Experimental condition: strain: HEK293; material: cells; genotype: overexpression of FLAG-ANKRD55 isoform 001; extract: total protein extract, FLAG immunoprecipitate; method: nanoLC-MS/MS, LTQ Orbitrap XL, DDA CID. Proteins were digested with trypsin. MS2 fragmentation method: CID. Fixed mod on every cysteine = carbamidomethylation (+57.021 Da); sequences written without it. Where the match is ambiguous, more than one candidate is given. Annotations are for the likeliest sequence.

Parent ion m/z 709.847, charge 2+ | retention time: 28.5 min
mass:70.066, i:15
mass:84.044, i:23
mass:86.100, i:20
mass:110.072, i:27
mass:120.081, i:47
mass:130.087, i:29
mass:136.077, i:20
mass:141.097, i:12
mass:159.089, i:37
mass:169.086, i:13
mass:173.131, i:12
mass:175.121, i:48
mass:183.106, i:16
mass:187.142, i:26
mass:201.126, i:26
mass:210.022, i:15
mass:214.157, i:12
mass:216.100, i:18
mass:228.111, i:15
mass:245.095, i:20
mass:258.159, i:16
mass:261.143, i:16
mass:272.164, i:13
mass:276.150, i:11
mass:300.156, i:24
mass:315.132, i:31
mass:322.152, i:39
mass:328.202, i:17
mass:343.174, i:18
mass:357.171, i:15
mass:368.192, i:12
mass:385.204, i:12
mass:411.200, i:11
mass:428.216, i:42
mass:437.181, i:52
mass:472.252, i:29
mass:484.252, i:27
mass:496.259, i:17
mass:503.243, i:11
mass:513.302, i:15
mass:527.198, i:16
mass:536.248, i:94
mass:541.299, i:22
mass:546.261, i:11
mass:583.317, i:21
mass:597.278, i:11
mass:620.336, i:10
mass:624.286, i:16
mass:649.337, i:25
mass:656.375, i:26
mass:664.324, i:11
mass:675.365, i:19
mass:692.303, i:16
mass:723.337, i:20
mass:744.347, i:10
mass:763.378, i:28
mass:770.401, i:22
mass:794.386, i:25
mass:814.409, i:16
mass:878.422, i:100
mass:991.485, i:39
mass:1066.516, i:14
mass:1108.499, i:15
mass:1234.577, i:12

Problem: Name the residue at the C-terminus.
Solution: R (arginine).

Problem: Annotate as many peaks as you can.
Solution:
y1	175.121
y2	322.152
y3	437.181
y4	536.248
y5	649.337
y6	763.378
y8	991.485
y10	1234.577
b3	300.156
b4	428.216
b5	541.299
y2-CH4SO	258.159
y4-CH4SO	472.252
y7-CH4SO	814.409
a3	272.164
a5	513.302
int ADQ	315.132
Imm-Q-NH3	84.044

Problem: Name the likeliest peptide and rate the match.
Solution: {"IADQLDNIVDM(ox)R": 0.99}

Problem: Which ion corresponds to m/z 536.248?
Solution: Peak at m/z 536.248, assigned y4: the last 4 residues (VDMR), charge 1+.

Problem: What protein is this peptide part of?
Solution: DNA polymerase epsilon catalytic subunit A (POLE, Q07864), residues 211 to 222.